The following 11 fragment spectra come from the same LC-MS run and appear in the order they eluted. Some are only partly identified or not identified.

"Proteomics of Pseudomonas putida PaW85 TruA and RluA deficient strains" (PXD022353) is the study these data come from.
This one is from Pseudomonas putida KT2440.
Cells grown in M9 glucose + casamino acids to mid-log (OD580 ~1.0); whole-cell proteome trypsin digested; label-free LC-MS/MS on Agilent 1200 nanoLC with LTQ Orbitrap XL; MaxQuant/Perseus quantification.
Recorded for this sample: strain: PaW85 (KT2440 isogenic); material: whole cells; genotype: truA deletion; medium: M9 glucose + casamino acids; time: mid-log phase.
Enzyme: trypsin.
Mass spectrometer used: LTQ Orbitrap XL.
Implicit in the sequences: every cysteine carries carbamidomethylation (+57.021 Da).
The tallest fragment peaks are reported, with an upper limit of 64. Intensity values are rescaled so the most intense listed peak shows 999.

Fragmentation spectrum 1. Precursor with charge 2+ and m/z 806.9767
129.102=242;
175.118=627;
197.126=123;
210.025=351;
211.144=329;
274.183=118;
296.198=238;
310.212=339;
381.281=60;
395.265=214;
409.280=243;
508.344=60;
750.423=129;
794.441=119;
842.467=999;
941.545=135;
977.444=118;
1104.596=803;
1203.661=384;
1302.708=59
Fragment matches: y1 +R at 175.118, y2 +V at 274.183, y7 at 842.467, y8 +V at 941.545, y9 +Y at 1104.596, y10 +V at 1203.661, b2 +LP at 211.144, b3 +V at 310.212, b4 +V at 409.280, b5 +V at 508.344, a4 at 381.281, int PV at 197.126, int PVV at 296.198, int PVVV at 395.265
What it could be:
1) LPVVVYVPKDVEVR via the M+1 peak 99%
PTMs: none
Cleavages seen: 8 of 13
Species: Pseudomonas putida

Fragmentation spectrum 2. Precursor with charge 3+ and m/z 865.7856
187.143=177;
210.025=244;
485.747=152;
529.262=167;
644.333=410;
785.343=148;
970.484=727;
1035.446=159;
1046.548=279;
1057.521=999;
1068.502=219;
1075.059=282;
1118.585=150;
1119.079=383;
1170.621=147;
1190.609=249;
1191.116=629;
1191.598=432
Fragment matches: y5 at 644.333, y8 +PTQ at 970.484, y8^2 at 485.747, y9 +S at 1057.521, y9^2 at 529.262, y10 +I at 1170.621, y18^2 at 1046.548, y19^2 +G at 1075.059, y20^2 +S at 1118.585, y22^2 +GS at 1190.609, a2 at 187.143, y20^2 13C at 1119.079, y22^2 13C at 1191.116
What it could be:
1) LTGSSGPQNLELNLISPTQPEKDR via the M+1 peak 90%
PTMs: none
Cleavages seen: 8 of 23
Species: Pseudomonas putida

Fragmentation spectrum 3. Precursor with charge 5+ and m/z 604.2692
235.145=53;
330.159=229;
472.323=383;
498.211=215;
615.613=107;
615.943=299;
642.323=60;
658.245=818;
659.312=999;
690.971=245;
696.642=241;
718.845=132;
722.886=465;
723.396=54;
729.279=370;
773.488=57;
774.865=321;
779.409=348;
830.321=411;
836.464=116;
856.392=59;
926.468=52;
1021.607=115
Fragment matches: y3 +CYR at 498.211, y4 +C at 658.245, y5 +A at 729.279, y6 +T at 830.321, b5 at 642.323, b11^2 at 718.845, b14^3 +MYN at 615.613, b16^3 +WG at 696.642, b14^3 13C at 615.943
What it could be:
1) RDEIQHPFFEHMYNWGVTACCYR via the M+1 peak 85%
PTMs: only the fixed ones
Cleavages seen: 8 of 22
Species: Pseudomonas putida

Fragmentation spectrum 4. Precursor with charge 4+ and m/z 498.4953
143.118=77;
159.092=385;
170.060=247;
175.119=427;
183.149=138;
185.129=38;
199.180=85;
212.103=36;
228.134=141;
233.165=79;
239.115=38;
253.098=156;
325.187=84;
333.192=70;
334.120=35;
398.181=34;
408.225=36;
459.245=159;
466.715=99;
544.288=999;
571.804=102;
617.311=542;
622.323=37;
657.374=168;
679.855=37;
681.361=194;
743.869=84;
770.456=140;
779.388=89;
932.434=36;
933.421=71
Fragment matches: y1 +R at 175.119, y3 +FH at 459.245, y8^2 at 571.804, y9^2 +T at 622.323, y11^2 +EN at 743.869, y12^2 +A at 779.388, b2 +WM[+15.9949] at 334.120, imm. W at 159.092
What it could be:
1) WM[+15.9949]VAENTFRPPWFHR via the M+1 peak 99%
PTMs: oxidation on M2
Cleavages seen: 7 of 14
Species: Pseudomonas putida

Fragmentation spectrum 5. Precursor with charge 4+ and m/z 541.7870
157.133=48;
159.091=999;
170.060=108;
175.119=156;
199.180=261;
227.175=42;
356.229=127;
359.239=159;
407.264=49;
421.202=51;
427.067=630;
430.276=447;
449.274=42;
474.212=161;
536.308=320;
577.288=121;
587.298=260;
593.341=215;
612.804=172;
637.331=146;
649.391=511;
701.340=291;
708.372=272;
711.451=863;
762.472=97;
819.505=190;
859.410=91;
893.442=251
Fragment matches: y6 at 637.331, y7 +A at 708.372, y9 +GQ at 893.442, b2 +II at 227.175, a2 at 199.180
What it could be:
1) IISIGSVVGAMGNAGQANYAAAK via the M+1 peak 60%

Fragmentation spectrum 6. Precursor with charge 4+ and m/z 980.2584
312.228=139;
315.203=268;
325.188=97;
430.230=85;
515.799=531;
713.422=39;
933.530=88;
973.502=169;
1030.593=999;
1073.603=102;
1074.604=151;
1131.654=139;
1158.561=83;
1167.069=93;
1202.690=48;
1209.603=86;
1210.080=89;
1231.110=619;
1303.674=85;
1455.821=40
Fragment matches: y8 at 933.530, y9 +P at 1030.593, y9^2 at 515.799, y10 +T at 1131.654, y11 +A at 1202.690, y14 +PGV at 1455.821, b3 +VVI at 312.228, b22^2 at 1167.069, b23^2 +Q at 1231.110, b22-NH3^2 at 1158.561, int VQP at 325.188
What it could be:
1) VVILGQDPYHGPGQAHGLCFSVQPGVATPPSLVNIYK via the M+2 peak 55%

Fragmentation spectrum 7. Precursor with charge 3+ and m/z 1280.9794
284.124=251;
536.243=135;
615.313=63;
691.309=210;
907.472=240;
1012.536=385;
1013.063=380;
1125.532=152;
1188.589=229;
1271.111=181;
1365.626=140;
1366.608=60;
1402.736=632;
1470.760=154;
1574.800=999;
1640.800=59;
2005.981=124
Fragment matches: y13 at 1402.736, y17^2 at 907.472, y19^2 +PL at 1012.536, y28^2 at 1574.800, b6 at 691.309, int GPE at 284.124
What it could be:
1) YLGPEMPNEELLWQDPLPKADPSTISEQDIATLK via the M+2 peak 60%

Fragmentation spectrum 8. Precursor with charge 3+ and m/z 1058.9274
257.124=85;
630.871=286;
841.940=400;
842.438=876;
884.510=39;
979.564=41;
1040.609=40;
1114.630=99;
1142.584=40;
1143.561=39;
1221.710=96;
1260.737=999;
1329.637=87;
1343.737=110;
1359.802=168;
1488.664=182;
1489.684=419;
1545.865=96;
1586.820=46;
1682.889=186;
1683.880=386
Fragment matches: y9 at 979.564, y12 +PLA at 1260.737, y12^2 at 630.871, y13 +V at 1359.802
What it could be:
1) LYQQAQTLIQQQALWVPLAHPTAATLLR via the M+2 peak 55%

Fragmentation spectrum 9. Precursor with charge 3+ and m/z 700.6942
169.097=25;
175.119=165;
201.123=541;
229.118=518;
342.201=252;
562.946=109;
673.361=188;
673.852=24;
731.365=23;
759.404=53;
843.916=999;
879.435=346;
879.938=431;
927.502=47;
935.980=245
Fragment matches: y1 +R at 175.119, y11^2 at 673.361, y14^2 +PED at 843.916, y15^2 +A at 879.435, y16^2 +L at 935.980, b2 +DL at 229.118, b3 +L at 342.201, a2 at 201.123, int AP at 169.097, y15^2 13C at 879.938
What it could be:
1) DLLAPEDMLALDRWAVDR via the M+1 peak 90%
PTMs: none
Cleavages seen: 5 of 17
Species: Pseudomonas putida

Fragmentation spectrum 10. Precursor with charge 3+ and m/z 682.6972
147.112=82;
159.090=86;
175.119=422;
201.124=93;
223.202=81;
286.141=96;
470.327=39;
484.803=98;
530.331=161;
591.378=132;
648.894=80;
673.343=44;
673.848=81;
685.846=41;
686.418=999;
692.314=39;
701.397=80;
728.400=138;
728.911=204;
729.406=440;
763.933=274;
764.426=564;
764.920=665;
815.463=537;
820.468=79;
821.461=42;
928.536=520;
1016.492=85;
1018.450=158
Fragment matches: y1 +R at 175.119, y4 +IEL at 530.331, y6 +GV at 686.418, y7 +E at 815.463, y8 +I at 928.536, b9 at 1018.450, int EGV at 286.141, imm. W at 159.090
What it could be:
1) GYSQAWDPLVIEGVIELR via the M+1 peak 90%
PTMs: none
Cleavages seen: 6 of 17
Species: Pseudomonas putida

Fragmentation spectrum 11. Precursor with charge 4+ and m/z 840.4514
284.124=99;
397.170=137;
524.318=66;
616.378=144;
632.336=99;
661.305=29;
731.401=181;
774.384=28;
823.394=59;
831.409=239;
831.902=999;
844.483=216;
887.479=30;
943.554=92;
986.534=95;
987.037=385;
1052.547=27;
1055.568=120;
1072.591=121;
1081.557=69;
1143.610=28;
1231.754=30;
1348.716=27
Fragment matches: y5 at 632.336, y6 +V at 731.401, y7 +I at 844.483, y8 +V at 943.554, y9 +E at 1072.591, b9^2 at 524.318, b11 +IA at 1231.754, b11^2 at 616.378, y9-NH3 at 1055.568, int PAD at 284.124
What it could be:
1) TRVLLHLVDIAPLDESSPADAAEVIVNELTR via the M+2 peak 60%